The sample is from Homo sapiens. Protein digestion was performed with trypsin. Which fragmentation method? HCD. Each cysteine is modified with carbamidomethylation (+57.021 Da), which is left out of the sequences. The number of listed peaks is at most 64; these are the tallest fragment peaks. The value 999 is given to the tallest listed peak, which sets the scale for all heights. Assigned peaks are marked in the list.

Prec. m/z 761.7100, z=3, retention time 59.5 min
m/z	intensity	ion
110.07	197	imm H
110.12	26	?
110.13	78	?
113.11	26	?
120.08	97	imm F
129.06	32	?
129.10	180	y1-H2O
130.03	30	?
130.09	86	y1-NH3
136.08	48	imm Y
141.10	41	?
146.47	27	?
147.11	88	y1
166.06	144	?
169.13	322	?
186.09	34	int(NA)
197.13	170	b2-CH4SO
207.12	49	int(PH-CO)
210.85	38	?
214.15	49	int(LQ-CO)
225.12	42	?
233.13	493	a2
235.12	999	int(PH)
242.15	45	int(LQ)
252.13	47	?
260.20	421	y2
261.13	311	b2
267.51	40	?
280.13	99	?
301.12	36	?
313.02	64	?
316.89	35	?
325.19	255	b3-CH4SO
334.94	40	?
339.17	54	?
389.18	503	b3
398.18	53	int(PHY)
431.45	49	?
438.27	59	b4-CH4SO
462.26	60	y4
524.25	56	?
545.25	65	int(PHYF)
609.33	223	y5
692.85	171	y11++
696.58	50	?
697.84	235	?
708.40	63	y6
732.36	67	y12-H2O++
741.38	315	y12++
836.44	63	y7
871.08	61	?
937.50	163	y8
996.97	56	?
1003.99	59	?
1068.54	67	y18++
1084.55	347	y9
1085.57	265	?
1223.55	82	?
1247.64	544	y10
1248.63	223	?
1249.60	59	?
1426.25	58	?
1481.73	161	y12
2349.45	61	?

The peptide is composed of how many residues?
19 residues long.

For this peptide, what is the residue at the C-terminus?
Lysine, K.

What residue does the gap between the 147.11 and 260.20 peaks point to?
For a gap of 113.09, the match is leucine or isoleucine (L/I), with residue mass 113.08.

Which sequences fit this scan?
M[Oxidation]LQINADPHYFTQVFSDLK
Confidence: 0.99
Alternatives: none found

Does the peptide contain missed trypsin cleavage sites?
None present.